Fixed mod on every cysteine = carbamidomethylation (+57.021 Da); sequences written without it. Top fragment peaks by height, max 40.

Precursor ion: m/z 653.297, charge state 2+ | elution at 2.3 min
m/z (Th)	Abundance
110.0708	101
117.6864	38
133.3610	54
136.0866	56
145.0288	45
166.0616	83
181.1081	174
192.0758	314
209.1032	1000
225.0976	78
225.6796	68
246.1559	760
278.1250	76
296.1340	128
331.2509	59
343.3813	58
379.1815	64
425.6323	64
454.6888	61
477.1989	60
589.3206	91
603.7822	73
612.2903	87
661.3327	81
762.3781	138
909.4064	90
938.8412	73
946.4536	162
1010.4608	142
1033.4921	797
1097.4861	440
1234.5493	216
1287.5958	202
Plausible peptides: {"AHSTM(+15.99)TGSGVDAR": "confident"}
Formula: C50H84N18O21S; Matched intensity: 74%; Cleavages seen: 7 of 12; Measured neutral mass: 1304.579 Da; Residues whose order the peaks leave open: G7-D11, A12-R13
Identified fragments:
y2	246.1559
y7	661.3327
y8	762.3781
y9	909.4064
y10	1010.4608
y11	1097.4861
y12	1234.5493
b2	209.1032
b3	296.1340
y10-64	946.4536
y11-64	1033.4921
b3-18	278.1250
a2	181.1081
int HS	225.0976
imm H	110.0708

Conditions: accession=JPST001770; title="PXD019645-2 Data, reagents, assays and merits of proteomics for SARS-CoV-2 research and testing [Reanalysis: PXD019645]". Protease for the digest: trypsin. Instrument | Orbitrap Fusion Lumos.